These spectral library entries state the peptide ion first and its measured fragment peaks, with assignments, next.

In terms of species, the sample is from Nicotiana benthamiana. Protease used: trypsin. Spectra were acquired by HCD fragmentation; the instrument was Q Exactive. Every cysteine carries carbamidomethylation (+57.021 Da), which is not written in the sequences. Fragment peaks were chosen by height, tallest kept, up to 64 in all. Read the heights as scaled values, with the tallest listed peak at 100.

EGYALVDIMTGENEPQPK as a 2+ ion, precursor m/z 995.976
169.1332 | 7
173.1279 | 10
185.1277 | 8 internal AL
187.0709 | 7 b2
197.1281 | 7
200.1390 | 9
201.1222 | 8
228.1329 | 9
230.1128 | 7
244.1652 | 31 y2
292.1275 | 10 internal GYA
304.1284 | 12
311.1685 | 7
332.1233 | 16 b3-H2O
341.2168 | 7
350.1328 | 37 b3
375.1653 | 9
403.1606 | 32 b4-H2O
405.2149 | 8 internal GYAL
418.1921 | 8
421.1684 | 26 b4
469.2766 | 59 y4
475.2197 | 9
485.2760 | 8
489.2292 | 8
506.2591 | 26 a5
516.2446 | 21 b5-H2O
534.2520 | 26 b5
586.3272 | 30
605.3223 | 8
615.3113 | 10 b6-H2O
633.3235 | 10 b6
712.3580 | 11 y6
714.3872 | 13
715.3803 | 9
730.3415 | 10 b7-H2O
748.3517 | 11 b7
813.4536 | 9
841.4042 | 7 y7
898.4229 | 48 y8
944.4462 | 6
980.4587 | 7
999.4671 | 51 y9
1000.4551 | 18
1072.0020 | 10
1111.6173 | 8
1112.5901 | 9
1114.5486 | 8
1130.5112 | 78 y10
1136.0142 | 7
1143.9684 | 9
1185.5629 | 8
1186.0474 | 7
1199.6544 | 6
1242.5897 | 9
1243.5935 | 38 y11
1254.0260 | 7
1327.6880 | 11
1341.6067 | 8 y12-NH3
1358.6217 | 100 y12
1426.7670 | 7
1441.7013 | 7
1457.6885 | 73 y13
1570.7631 | 25 y14
Chance of being right: 99%

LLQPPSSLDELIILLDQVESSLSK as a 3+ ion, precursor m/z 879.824
155.0700 | 27
159.0644 | 7
173.0798 | 5
199.1800 | 34 a2
227.1749 | 33 b2
229.1171 | 5 internal LD
234.1443 | 19 y2
242.1491 | 7 internal LQ
244.0918 | 6 internal DQ
286.1391 | 7
304.1326 | 12
342.2022 | 6 internal LLD
355.2336 | 33 b3
357.1761 | 7 internal LDQ
434.2616 | 14 y4
521.2922 | 28 y5
540.7826 | 6
586.3293 | 5
597.3157 | 15
597.8262 | 7
632.3328 | 19
650.3356 | 28 y6
653.8622 | 13
710.4050 | 5
726.3288 | 13
745.4167 | 8
749.4033 | 17 y7
774.1442 | 7
774.4006 | 52
774.6453 | 100
774.8928 | 69
775.3808 | 13
817.4564 | 5
821.3992 | 5
839.4096 | 25
859.4548 | 6 y8-H2O
860.4348 | 10 y8-NH3
877.4561 | 21 y8
913.4571 | 5
950.4498 | 6
952.4944 | 43
967.4766 | 8
969.9874 | 5
974.4833 | 7 y9-H2O
992.4863 | 77 y9
1019.5205 | 6
1062.5447 | 6 b10-H2O
1063.5115 | 6
1065.5811 | 36
1070.5707 | 11
1080.5566 | 34 b10
1087.5620 | 6 y10-H2O
1105.5708 | 69 y10
1142.1143 | 28 y21²⁺
1176.6172 | 9 b11-NH3
1178.6632 | 14
1193.6407 | 48 b11
1196.6233 | 8
1218.6542 | 43 y11
1306.7208 | 35 b12
1331.7322 | 25 y12
1419.7993 | 11 b13
1420.8201 | 6
1444.8252 | 6 y13
Chance of being right: 99%

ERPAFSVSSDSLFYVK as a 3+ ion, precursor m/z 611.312
157.0603 | 9 internal SS-H2O
159.0908 | 10
159.1122 | 12
169.0970 | 7 internal PA
173.1281 | 10 internal SL-CO
175.0711 | 9 internal SS
175.1187 | 14
201.1225 | 15 internal SL
203.0653 | 6 internal SD
229.1537 | 88 y2-NH3
235.1428 | 18
239.0939 | 7
243.1447 | 13
246.1799 | 14 y2
261.1590 | 7 internal LF
269.1228 | 10 b2-NH3
272.0867 | 8
286.1495 | 9 b2
291.1361 | 26
303.0490 | 14
311.1377 | 8 internal FY
319.1310 | 9
326.6623 | 7
330.2005 | 6
335.6685 | 12 b6-H2O²⁺
344.6735 | 8 b6²⁺
348.1917 | 8 internal SLF
355.0688 | 25
357.0671 | 8
371.2010 | 7
383.1913 | 15
385.2019 | 6 b7-H2O²⁺
388.2283 | 6
409.2426 | 24 y3
436.2286 | 8 y7²⁺
454.2414 | 12 b4
463.2210 | 7 internal DSLF
485.2814 | 57
533.2825 | 7
556.3129 | 31 y4
573.3267 | 9
601.3117 | 28 b5
642.3378 | 6
660.3442 | 16 a6
669.4003 | 13 y5
670.3267 | 81 b6-H2O
688.3389 | 100 b6
756.4297 | 27 y6
759.4119 | 32 a7
776.4023 | 41
778.4008 | 6
787.4077 | 43 b7
830.4401 | 17
847.4417 | 20
850.8929 | 6
856.4337 | 10 b8-H2O
871.4531 | 34 y7
874.4399 | 10 b8
918.4762 | 7
958.4946 | 48 y8
1021.4740 | 7
1027.4980 | 8 y9-H2O
1045.5168 | 66 y9
1145.5065 | 7 b11-H2O
Chance of being right: 99%

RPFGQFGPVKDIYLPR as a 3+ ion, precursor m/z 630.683
159.0904 | 8
169.1330 | 24 internal PV-CO
173.1279 | 13
175.1186 | 25 y1
197.1286 | 9 internal PV
199.1797 | 8
200.1395 | 17
201.1227 | 41 internal DI-CO
204.1328 | 8
211.1434 | 9 internal LP
228.1331 | 10
229.1175 | 46 internal DI
255.1446 | 15 y2-NH3
271.1393 | 23
272.1713 | 23 y2
274.1218 | 18
328.1860 | 16
339.1647 | 9
373.1891 | 18
387.1890 | 8 b7-NH3²⁺
395.7014 | 23 b7²⁺
432.2542 | 11
447.2065 | 8
452.7640 | 14 y7²⁺
485.2816 | 23
547.2794 | 12
548.3196 | 40 y4
551.3286 | 8
565.3058 | 14
579.3350 | 12 y10²⁺
586.3151 | 34 b5
615.3232 | 26 b11²⁺
624.6790 | 10 precursor-H2O³⁺
625.0107 | 18 precursor-NH3³⁺
636.3458 | 20
660.3688 | 22
661.4039 | 51 y5
671.8627 | 8 b12²⁺
689.3688 | 13
699.3853 | 33
700.3873 | 44
705.3768 | 13 a6
733.3739 | 13 b6
749.4264 | 15
759.3914 | 8 y6-NH3
776.4279 | 100 y6
790.3995 | 88 b7
807.4340 | 59
808.4229 | 14
829.4288 | 11
830.4335 | 15
836.4620 | 68
868.4661 | 8
878.4707 | 62
886.4704 | 11
904.5211 | 55 y7
935.5280 | 62
958.5251 | 46 a9
985.5367 | 8
986.5137 | 41 b9
1003.5754 | 20 y8
1034.5991 | 10
1100.6377 | 12 y9
1157.6573 | 10 y10
Chance of being right: 99%

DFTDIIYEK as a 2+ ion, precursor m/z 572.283
159.0914 | 4
172.0753 | 3
173.1283 | 3
175.0864 | 11
175.1189 | 8
183.1126 | 4
183.1493 | 5
185.1649 | 8
190.0859 | 4
197.1283 | 3
199.1806 | 6 internal II-CO
201.1236 | 6 internal DI-CO
202.1073 | 6
211.1442 | 3
213.0867 | 3
213.1589 | 3
215.1389 | 6
217.0780 | 3
217.0987 | 7
219.1483 | 5
227.1753 | 4 internal II
228.1339 | 4
229.1176 | 6 internal DI
231.1131 | 7 internal FT-H2O
235.1074 | 100 a2
240.1337 | 4
243.1319 | 3
244.1649 | 5
249.1234 | 6 internal FT
249.1598 | 3 internal IY-CO
258.1443 | 10 y2-H2O
263.1023 | 17 b2
276.1553 | 10 y2
277.1548 | 4 internal IY
288.2037 | 3
293.1112 | 4 internal YE
330.1655 | 15 internal TDI
342.2023 | 5 internal DII
416.2990 | 5
439.2182 | 31 y3
443.2534 | 6
451.1818 | 7 a4
461.1644 | 3 b4-H2O
479.1759 | 4 b4
493.2292 | 3
552.3022 | 17 y4
555.3644 | 5
574.2501 | 3 b5-H2O
606.3084 | 3
622.2708 | 3
656.4099 | 3
665.3880 | 14 y5
666.4008 | 5
687.3406 | 6 b6-H2O
735.3613 | 3
737.3459 | 6
759.8702 | 6
780.4139 | 20 y6
809.9033 | 3
863.4420 | 3 y7-H2O
881.4607 | 38 y7
891.4469 | 3
917.4852 | 5
1048.4900 | 5
Chance of being right: 99%